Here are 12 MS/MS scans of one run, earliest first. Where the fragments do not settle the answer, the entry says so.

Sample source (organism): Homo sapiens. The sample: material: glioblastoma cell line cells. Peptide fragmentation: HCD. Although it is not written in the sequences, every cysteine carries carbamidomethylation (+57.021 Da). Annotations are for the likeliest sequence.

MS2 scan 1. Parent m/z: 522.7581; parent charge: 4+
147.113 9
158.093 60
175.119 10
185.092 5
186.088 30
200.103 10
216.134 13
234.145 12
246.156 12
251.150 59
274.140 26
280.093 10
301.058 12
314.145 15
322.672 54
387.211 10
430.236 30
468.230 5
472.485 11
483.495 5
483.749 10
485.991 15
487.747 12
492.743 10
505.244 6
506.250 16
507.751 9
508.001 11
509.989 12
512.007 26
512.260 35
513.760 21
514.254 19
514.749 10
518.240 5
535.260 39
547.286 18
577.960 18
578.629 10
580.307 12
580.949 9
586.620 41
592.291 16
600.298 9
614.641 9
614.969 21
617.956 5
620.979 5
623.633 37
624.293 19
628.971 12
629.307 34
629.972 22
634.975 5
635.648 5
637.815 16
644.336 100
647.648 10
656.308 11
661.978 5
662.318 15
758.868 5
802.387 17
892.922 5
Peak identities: 175.119 [y1], 547.286 [y5], 644.336 [y6], 322.672 [y6^2], 430.236 [y8^2], 487.747 [y9^2], 580.307 [y11^2], 387.211 [y11^3], 637.815 [y12^2], 468.230 [y13^3], 758.868 [y14^2], 506.250 [y14^3], 802.387 [y15^2], 535.260 [y15^3], 577.960 [y16^3], 483.495 [y18^4], 158.093 [y1-NH3], 629.307 [y12-NH3^2], 483.749 [y18^4 isotope]
Leading candidate: [+43.0058]-NAQKSNQN[+0.9840]GKDSKPSSTPR [fairly high]
Share of listed intensity explained: 41%
Cleavages seen: 12 of 18

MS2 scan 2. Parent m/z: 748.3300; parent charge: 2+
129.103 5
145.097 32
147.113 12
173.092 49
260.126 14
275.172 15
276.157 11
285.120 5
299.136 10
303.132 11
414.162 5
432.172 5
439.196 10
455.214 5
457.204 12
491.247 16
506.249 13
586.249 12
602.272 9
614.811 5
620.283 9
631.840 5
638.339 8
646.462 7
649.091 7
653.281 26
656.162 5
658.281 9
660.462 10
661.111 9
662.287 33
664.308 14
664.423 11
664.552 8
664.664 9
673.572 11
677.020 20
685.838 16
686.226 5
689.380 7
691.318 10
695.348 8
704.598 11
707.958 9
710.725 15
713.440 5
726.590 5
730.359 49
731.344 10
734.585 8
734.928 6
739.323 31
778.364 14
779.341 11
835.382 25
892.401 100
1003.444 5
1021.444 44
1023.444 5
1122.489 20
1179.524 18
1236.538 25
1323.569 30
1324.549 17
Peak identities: 147.113 [y1], 275.172 [y3], 491.247 [y5], 620.283 [y6], 778.364 [y8], 835.382 [y9], 892.401 [y10], 1021.444 [y11], 1122.489 [y12], 1179.524 [y13], 1236.538 [y14], 1323.569 [y15], 662.287 [y15^2], 173.092 [b2], 260.126 [b3], 129.103 [y1-H2O], 602.272 [y6-H2O], 1003.444 [y11-H2O], 653.281 [y15-H2O^2], 299.136 [b4-H2O], 457.204 [b6-H2O], 586.249 [b7-H2O], 145.097 [a2], 739.323 [parent-H2O^2], 303.132 [int SGGT]
Leading candidate: TASGGTEGGSAESEGAK [high]
Share of listed intensity explained: 60%
Cleavages seen: 12 of 16

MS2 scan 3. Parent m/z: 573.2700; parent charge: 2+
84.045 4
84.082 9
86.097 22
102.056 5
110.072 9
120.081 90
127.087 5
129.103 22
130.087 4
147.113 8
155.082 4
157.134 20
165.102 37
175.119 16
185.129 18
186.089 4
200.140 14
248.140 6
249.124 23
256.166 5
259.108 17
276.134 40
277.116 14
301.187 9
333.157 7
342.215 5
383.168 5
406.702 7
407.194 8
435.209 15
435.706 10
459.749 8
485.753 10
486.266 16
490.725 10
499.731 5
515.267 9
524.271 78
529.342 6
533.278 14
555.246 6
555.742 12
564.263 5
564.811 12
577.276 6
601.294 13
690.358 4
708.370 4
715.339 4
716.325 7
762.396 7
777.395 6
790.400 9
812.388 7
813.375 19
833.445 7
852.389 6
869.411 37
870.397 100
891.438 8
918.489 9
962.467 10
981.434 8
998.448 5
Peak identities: 147.113 [y1], 301.187 [y3], 486.266 [y5], 601.294 [y6], 716.325 [y7], 813.375 [y8], 407.194 [y8^2], 870.397 [y9], 435.706 [y9^2], 998.448 [y10], 499.731 [y10^2], 276.134 [b2], 333.157 [b3], 129.103 [y1-H2O], 130.087 [y1-NH3], 852.389 [y9-H2O], 981.434 [y10-NH3], 490.725 [y10-H2O^2], 259.108 [b2-NH3], 248.140 [a2], 564.263 [parent-H2O^2], 127.087 [int GP-CO], 155.082 [int GP], 186.089 [int QG], 84.045 [immonium Q-NH3], 84.082 [immonium K-NH3], 120.081 [immonium F]
Leading candidate: FQGPDN[+0.9840]GQGPK [fairly high]
Share of listed intensity explained: 48%
Cleavages seen: 8 of 10

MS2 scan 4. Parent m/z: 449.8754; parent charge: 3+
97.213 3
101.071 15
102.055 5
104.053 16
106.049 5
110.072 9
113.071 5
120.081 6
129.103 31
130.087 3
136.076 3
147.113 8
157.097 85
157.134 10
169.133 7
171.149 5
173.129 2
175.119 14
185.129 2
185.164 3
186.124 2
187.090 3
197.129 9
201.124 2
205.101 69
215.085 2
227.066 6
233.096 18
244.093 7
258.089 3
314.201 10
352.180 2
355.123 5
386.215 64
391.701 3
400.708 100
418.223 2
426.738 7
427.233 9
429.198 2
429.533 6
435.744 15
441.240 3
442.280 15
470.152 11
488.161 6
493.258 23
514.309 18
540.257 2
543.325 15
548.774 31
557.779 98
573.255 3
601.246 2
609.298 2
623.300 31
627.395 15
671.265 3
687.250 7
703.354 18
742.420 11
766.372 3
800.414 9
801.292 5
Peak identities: 175.119 [y1], 386.215 [y3], 514.309 [y4], 627.395 [y5], 314.201 [y5^2], 742.420 [y6], 435.744 [y7^2], 493.258 [y8^2], 557.779 [y9^2], 623.300 [y10^2], 233.096 [b2], 426.738 [y7-H2O^2], 427.233 [y7-NH3^2], 548.774 [y9-H2O^2], 215.085 [b2-H2O], 205.101 [a2], 244.093 [int DQ], 488.161 [int EDQD], 101.071 [immonium Q], 102.055 [immonium E], 104.053 [immonium M]
Leading candidate: TMEDQDLKPNR at M+1 [fairly high]
Share of listed intensity explained: 53%
Cleavages seen: 9 of 10

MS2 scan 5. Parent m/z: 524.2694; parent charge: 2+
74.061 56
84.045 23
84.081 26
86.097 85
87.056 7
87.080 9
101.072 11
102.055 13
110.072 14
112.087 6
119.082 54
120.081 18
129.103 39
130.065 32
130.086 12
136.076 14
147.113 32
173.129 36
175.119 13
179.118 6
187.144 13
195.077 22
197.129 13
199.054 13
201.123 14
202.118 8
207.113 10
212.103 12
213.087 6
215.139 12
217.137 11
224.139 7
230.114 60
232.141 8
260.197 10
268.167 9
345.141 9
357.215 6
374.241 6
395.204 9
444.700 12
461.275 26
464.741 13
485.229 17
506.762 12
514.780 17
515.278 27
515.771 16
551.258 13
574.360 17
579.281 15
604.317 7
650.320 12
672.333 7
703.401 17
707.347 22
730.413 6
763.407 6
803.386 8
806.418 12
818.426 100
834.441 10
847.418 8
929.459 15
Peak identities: 147.113 [y1], 260.197 [y2], 374.241 [y3], 461.275 [y4], 574.360 [y5], 703.401 [y6], 818.426 [y7], 230.114 [b2], 345.141 [b3], 129.103 [y1-H2O], 130.086 [y1-NH3], 357.215 [y3-NH3], 929.459 [y8-NH3], 464.741 [y8-H2O^2], 212.103 [b2-H2O], 213.087 [b2-NH3], 74.061 [a1], 202.118 [a2], 173.129 [int IS-CO], 201.123 [int IS], 84.045 [immonium Q-NH3], 84.081 [immonium K-NH3], 86.097 [immonium L/I], 87.056 [immonium N], 101.072 [immonium Q]
Leading candidate: TQDQ[+0.9840]ISNIK [high]
Share of listed intensity explained: 55%
Cleavages seen: 7 of 8

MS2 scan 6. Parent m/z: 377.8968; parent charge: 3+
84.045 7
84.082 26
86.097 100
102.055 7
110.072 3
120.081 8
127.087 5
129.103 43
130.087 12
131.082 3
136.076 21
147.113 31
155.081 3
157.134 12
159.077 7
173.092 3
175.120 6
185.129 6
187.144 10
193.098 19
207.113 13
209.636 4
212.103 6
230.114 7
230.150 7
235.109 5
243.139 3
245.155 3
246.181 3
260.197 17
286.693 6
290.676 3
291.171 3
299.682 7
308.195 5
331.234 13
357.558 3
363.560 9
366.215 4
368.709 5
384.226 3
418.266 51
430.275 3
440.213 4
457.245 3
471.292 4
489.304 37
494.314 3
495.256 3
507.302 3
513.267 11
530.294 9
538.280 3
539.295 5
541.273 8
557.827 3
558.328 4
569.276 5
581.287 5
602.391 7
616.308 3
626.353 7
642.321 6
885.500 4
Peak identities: 147.113 [y1], 260.197 [y2], 331.234 [y3], 418.266 [y4], 209.636 [y4^2], 489.304 [y5], 245.155 [y5^2], 602.391 [y6], 366.215 [y7^2], 494.314 [y9^2], 530.294 [b4], 129.103 [y1-H2O], 130.087 [y1-NH3], 471.292 [y5-H2O], 384.226 [b3-NH3], 513.267 [b4-NH3], 626.353 [b5-NH3], 131.082 [int AS-CO], 157.134 [int LA-CO], 159.077 [int AS], 185.129 [int LA], 212.103 [int ASA-H2O], 230.114 [int ASA], 84.045 [immonium E-H2O], 84.082 [immonium K-NH3], 86.097 [immonium L/I], 102.055 [immonium E]
Leading candidate: [+43.0058]-TKKELASALK [high]
Share of listed intensity explained: 68%
Cleavages seen: 8 of 9

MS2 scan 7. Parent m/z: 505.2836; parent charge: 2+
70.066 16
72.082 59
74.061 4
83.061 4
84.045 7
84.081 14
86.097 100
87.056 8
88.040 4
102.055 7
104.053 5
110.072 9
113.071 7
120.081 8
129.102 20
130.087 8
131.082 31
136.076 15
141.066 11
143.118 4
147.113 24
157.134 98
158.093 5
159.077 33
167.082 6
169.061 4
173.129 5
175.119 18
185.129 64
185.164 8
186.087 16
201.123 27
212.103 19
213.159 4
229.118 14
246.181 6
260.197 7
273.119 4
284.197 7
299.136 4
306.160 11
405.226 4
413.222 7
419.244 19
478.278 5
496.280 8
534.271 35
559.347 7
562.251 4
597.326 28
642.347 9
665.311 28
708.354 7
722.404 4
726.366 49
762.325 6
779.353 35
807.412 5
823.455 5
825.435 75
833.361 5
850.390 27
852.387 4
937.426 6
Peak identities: 147.113 [y1], 246.181 [y2], 496.280 [y4], 597.326 [y5], 726.366 [y6], 825.435 [y7], 413.222 [y7^2], 185.129 [b2], 284.197 [b3], 129.102 [y1-H2O], 130.087 [y1-NH3], 708.354 [y6-H2O], 157.134 [a2], 185.164 [int LV-CO], 201.123 [int VE-CO], 213.159 [int LV], 229.118 [int VE], 72.082 [immonium V], 74.061 [immonium T], 84.045 [immonium E-H2O], 84.081 [immonium K-NH3], 86.097 [immonium L/I], 102.055 [immonium E], 136.076 [immonium Y]
Leading candidate: ALVETSYVK [high]
Share of listed intensity explained: 60%
Cleavages seen: 6 of 8

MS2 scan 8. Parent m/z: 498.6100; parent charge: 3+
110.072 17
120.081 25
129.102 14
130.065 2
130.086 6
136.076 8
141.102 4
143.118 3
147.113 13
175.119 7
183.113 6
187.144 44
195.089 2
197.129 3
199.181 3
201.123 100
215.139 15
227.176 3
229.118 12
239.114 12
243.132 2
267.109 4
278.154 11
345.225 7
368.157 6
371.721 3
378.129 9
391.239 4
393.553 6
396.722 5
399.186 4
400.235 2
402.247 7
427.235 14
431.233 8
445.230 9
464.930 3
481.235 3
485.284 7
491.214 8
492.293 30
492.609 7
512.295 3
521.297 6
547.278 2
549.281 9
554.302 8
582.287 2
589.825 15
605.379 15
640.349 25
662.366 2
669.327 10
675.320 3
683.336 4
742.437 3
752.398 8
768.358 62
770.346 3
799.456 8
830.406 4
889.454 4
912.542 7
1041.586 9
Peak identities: 175.119 [y1], 345.225 [y3], 492.293 [y4], 605.379 [y5], 742.437 [y6], 371.721 [y6^2], 799.456 [y7], 400.235 [y7^2], 912.542 [y8], 1041.586 [y9], 521.297 [y9^2], 589.825 [y10^2], 393.553 [y10^3], 640.349 [y11^2], 427.235 [y11^3], 464.930 [y12^3], 215.139 [b2], 582.287 [b5], 752.398 [b7], 889.454 [b8], 445.230 [b8^2], 512.295 [y9-H2O^2], 197.129 [b2-H2O], 187.144 [a2], 492.609 [parent-H2O^3], 195.089 [int GH], 239.114 [int TH], 243.132 [int EI], 267.109 [int HE], 368.157 [int THE], 110.072 [immonium H], 120.081 [immonium F]
Leading candidate: TLTHEIGHIFGLR [fairly high]
Share of listed intensity explained: 49%
Cleavages seen: 11 of 12

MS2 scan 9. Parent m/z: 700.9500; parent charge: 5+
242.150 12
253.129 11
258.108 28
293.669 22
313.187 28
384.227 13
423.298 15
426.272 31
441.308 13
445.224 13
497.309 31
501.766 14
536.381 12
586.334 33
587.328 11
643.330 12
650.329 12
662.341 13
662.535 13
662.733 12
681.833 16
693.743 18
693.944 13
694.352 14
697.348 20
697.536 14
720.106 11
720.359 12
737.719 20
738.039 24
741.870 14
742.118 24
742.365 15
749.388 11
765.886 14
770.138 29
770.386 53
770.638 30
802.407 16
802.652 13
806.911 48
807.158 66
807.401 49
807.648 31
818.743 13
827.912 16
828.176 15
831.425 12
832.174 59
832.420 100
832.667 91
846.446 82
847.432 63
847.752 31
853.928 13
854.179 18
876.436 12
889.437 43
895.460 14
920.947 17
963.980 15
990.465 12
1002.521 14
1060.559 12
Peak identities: 586.334 [y5], 293.669 [y5^2], 802.407 [y7], 889.437 [y8], 445.224 [y8^2], 1002.521 [y9], 501.766 [y9^2], 681.833 [y12^2], 831.425 [y15^2], 895.460 [y16^2], 963.980 [y17^2], 737.719 [y20^3], 818.743 [y22^3], 847.752 [y23^3], 258.108 [b3-H2O], 742.365 [b7-H2O], 697.348 [parent-H2O^5], 697.536 [parent-NH3^5]
Leading candidate: SSTFLSHSISN[+0.9840]QANVHQSVISSWLSTDPAKDR [very low]; alternatively SSTFLSHSISNQAN[+0.9840]VHQSVISSWLSTDPAKDR [very low]; alternatively SSTFLSHSISNQ[+0.9840]ANVHQSVISSWLSTDPAKDR [very low]; alternatively SSTFLSHSISNQANVHQSVISSWLSTDPAKDR at M+1 [very low]

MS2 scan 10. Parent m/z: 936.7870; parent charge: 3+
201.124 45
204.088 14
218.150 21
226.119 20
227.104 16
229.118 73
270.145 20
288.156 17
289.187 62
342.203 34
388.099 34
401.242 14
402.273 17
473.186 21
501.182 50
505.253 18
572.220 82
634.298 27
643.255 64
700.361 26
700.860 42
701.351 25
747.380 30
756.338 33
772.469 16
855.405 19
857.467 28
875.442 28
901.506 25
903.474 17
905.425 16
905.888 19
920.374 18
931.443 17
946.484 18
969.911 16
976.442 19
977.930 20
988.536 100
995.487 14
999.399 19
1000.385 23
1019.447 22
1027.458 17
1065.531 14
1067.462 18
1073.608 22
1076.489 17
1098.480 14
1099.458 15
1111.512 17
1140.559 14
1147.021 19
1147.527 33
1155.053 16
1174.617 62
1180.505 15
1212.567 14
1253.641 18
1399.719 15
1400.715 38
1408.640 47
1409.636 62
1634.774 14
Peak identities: 218.150 [y2], 289.187 [y3], 402.273 [y4], 772.469 [y7], 901.506 [y8], 988.536 [y9], 1174.617 [y10], 1400.715 [y12], 700.860 [y12^2], 229.118 [b2], 342.203 [b3], 1065.531 [b9], 1408.640 [b12], 201.124 [a2], 1409.636 [b12 isotope]
Leading candidate: VELFFKDDANNDPQ[+0.9840]WSEEQLIAAK [medium]

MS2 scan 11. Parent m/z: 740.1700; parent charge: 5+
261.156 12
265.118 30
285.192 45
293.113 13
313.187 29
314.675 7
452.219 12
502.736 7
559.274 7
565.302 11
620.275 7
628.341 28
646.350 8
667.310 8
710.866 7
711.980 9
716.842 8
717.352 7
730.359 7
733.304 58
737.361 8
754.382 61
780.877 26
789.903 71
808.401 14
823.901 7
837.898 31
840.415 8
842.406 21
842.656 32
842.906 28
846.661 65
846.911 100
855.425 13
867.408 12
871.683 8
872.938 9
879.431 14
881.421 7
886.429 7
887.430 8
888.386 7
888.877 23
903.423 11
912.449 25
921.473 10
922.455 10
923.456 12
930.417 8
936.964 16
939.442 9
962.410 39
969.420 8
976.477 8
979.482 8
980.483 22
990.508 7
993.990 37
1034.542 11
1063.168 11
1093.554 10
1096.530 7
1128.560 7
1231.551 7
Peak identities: 452.219 [y4], 565.302 [y5], 921.473 [y8], 1034.542 [y9], 646.350 [y11^2], 710.866 [y12^2], 754.382 [y13^2], 789.903 [y14^2], 855.425 [y15^2], 912.449 [y16^2], 976.477 [y17^2], 1063.168 [y27^3], 1128.560 [y29^3], 313.187 [b4], 872.938 [b16^2], 936.964 [b17^2], 993.990 [b18^2], 730.359 [b20^3], 846.911 [y15-NH3^2], 285.192 [a4]
Leading candidate: AAAVPVEFQEHHLSEVQNMASEEKLEQVLSSMK at M+1 [fairly high]
Share of listed intensity explained: 42%
Cleavages seen: 13 of 32

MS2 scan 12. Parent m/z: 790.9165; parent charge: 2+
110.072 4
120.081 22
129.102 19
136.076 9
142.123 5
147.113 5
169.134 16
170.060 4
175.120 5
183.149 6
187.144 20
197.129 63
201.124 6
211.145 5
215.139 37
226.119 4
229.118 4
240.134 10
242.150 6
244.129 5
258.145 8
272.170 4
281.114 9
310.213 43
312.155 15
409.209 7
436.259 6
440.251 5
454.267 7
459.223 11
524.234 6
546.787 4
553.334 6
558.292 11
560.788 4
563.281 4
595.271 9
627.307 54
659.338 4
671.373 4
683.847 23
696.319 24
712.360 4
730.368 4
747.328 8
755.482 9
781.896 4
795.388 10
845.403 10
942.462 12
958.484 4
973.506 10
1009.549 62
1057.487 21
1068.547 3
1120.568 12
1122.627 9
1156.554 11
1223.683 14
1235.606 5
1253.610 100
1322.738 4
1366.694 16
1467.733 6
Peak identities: 281.114 [y2], 409.209 [y3], 524.234 [y4], 595.271 [y5], 696.319 [y6], 795.388 [y7], 942.462 [y8], 1057.487 [y9], 1156.554 [y10], 1253.610 [y11], 627.307 [y11^2], 1366.694 [y12], 683.847 [y12^2], 1467.733 [y13], 215.139 [b2], 1235.606 [y11-H2O], 197.129 [b2-H2O], 310.213 [b3-H2O], 187.144 [a2], 183.149 [int LP-CO], 201.124 [int VT], 211.145 [int LP], 244.129 [int DK], 312.155 [int PVD], 459.223 [int PVDF], 558.292 [int PVDFV], 659.338 [int PVDFVT], 120.081 [immonium F]
Leading candidate: ITLPVDFVTADKFD [high]
Share of listed intensity explained: 65%
Cleavages seen: 12 of 13